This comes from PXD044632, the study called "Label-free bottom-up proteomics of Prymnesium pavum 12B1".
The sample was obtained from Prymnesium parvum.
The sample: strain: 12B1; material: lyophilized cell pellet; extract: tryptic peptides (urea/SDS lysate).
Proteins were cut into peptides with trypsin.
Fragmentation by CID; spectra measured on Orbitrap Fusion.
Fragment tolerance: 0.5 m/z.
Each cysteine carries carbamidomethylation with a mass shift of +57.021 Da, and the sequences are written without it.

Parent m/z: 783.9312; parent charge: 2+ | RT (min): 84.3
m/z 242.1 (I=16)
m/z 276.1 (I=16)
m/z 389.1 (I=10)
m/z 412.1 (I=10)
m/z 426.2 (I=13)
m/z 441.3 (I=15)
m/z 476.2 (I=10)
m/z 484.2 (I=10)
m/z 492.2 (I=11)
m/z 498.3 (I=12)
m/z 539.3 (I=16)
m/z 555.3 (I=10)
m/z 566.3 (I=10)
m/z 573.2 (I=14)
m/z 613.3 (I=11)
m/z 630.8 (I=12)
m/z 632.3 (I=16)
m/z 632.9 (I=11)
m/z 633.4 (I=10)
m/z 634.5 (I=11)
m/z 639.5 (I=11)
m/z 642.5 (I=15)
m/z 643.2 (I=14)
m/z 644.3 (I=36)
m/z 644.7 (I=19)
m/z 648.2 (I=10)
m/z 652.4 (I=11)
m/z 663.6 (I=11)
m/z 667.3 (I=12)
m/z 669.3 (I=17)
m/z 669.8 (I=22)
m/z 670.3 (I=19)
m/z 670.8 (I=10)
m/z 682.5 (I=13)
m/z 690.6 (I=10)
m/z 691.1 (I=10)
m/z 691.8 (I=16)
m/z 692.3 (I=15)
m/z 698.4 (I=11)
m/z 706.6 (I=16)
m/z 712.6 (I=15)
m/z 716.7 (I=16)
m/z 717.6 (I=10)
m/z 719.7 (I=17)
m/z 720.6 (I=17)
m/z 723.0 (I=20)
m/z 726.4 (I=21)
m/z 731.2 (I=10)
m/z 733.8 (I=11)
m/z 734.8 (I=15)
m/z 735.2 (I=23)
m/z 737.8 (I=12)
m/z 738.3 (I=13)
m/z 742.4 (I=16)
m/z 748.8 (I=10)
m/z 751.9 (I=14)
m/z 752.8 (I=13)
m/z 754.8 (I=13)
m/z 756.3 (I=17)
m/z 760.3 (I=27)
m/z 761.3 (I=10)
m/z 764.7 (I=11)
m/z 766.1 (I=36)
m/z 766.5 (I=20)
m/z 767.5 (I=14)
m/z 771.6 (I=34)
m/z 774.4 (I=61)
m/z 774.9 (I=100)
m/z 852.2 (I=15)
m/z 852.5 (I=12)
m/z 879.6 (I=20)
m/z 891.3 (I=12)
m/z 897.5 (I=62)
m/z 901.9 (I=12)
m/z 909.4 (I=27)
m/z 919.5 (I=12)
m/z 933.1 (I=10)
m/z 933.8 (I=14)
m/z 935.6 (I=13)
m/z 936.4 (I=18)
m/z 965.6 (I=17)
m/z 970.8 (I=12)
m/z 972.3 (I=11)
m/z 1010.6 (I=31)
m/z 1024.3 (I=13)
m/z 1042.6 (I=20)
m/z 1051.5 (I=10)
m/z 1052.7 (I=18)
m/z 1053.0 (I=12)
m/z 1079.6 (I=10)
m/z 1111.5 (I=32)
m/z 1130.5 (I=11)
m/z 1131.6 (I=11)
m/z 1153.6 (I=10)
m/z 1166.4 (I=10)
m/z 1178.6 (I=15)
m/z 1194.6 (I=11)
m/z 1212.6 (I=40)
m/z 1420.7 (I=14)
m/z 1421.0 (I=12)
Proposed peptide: GALITTLHQGWLEK
Conf.: 99%
Modified residues: none
Elemental formula: C72H115N19O20
Monoisotopic mass: 1565.8566 Da
Share of listed intensity explained: 28%
Protein match: Calmodulin (AB1Y20_001329, A0AB34KD48)
Position in protein: 1337-1350
Protein's organism: Prymnesium parvum
Order not shown by the fragments: G1-L3, G10-W11
Peak identities: b(3)+ at 242.1 | y(2)+ at 276.1 | b(6)-H2O+ at 539.3 | y(5)+ at 632.3 | b(7)-H2O+ at 652.4 | b(7)+ at 670.3 | y(6)-H2O+ at 742.4 | y(6)+ at 760.3 | y(6)+ isotope at 761.3 | prec-H2O++ at 774.9 | y(7)+ at 897.5 | b(9)+ at 935.6 | y(8)+ at 1010.6 | y(9)+ at 1111.5 | b(11)+ at 1178.6 | y(10)-H2O+ at 1194.6 | y(10)+ at 1212.6 | b(13)+ at 1420.7